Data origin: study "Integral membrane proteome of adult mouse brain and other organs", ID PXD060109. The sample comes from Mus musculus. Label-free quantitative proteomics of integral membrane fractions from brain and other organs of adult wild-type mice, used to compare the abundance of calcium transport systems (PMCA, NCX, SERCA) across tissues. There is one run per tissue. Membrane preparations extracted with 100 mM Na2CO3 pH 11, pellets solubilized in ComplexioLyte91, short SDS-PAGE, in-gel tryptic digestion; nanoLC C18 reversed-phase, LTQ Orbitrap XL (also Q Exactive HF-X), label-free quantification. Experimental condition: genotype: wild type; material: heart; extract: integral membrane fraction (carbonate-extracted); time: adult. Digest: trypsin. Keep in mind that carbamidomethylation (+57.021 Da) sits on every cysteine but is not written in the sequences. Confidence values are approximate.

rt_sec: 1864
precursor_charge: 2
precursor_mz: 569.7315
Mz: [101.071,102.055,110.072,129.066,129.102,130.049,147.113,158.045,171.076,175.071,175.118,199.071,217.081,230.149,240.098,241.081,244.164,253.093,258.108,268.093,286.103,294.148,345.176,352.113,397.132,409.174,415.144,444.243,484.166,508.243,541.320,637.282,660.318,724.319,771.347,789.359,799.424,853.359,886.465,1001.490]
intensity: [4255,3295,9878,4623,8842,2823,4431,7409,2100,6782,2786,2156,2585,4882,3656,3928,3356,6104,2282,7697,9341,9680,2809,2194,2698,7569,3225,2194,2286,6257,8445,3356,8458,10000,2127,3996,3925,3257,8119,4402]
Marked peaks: 147.113 [y1 +K], 294.148 [y2 +M(ox)], 409.174 [y3 +D], 508.243 [y4 +V], 637.282 [y5 +E], 724.319 [y6 +S], 853.359 [y7 +E], 158.045 [b1 +(fo)-E], 286.103 [b2 +Q], 415.144 [b3 +E], 129.102 [y1-H2O], 230.149 [y2-CH4SO], 345.176 [y3-CH4SO], 444.243 [y4-CH4SO], 660.318 [y6-CH4SO], 789.359 [y7-CH4SO], 268.093 [b2-H2O], 397.132 [b3-H2O], 484.166 [b4-H2O], 130.049 [a1], 258.108 [a2], 199.071 [int(ES-H2O)], 217.081 [int(ES)], 101.071 [imm(Q)], 102.055 [imm(E)]
Possible sequences:
- (fo)-EQESEVDM(ox)K: fairly high, 85%
- another sequence or form: very low, 15%
Modifications: formylation on the N-terminus and oxidation on M8 | Calculated monoisotopic mass: 1137.4496 Da | Error: -1.0 ppm | Organism: Mus musculus | Residues whose order the peaks leave open: none